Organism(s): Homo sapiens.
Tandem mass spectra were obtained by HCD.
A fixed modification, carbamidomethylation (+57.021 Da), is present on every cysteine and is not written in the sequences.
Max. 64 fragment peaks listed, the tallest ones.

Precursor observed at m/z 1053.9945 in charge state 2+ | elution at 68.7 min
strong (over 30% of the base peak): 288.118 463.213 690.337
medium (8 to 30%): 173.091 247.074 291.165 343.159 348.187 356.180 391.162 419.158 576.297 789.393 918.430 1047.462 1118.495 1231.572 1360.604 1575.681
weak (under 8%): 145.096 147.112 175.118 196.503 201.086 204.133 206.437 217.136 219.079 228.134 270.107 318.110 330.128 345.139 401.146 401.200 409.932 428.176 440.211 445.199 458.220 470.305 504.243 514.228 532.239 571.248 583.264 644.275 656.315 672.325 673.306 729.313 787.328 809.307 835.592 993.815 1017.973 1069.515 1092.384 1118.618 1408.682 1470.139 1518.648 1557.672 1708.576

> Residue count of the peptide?
Its length is 21 residues.

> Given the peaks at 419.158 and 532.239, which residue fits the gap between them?
For a gap of 113.081, the match is leucine or isoleucine (L/I), with residue mass 113.084.

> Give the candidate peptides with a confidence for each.
TADMLGSAELAEEVNLN[+0.9840]GSGK [high, 99%]

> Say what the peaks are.
288.118	b(3)
463.213	y(5)
690.337	y(7)
348.187	y(4)
419.158	b(4)
576.297	y(6)
343.159	int(EVN)
173.091	b(2)
291.165	y(3)
247.074	int(DM)
391.162	a(4)
401.200	int(SAEL)
445.199	y(5)-H2O
504.243	a(5)
145.096	a(2)
532.239	b(5)
514.228	b(5)-H2O
571.248	b(6)-H2O
204.133	y(2)
270.107	b(3)-H2O
673.306	y(7)-NH3
219.079	int(DM-CO)
345.139	int(GSAE)
318.110	int(ADM)
228.134	int(NL)
201.086	int(AE)
672.325	y(7)-H2O
330.128	int(AEE)
147.112	y(1)
401.146	b(4)-H2O

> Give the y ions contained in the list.
y1, y2, y3, y4, y5, y6 and y7.

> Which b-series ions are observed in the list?
b2, b3, b4 and b5.

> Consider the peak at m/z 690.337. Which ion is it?
m/z 690.337: y(7), the last 7 residues (NLNGSGK), charge 1+.

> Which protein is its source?
T-complex protein 1 subunit delta (CCT4, P50991), residues 352 to 372.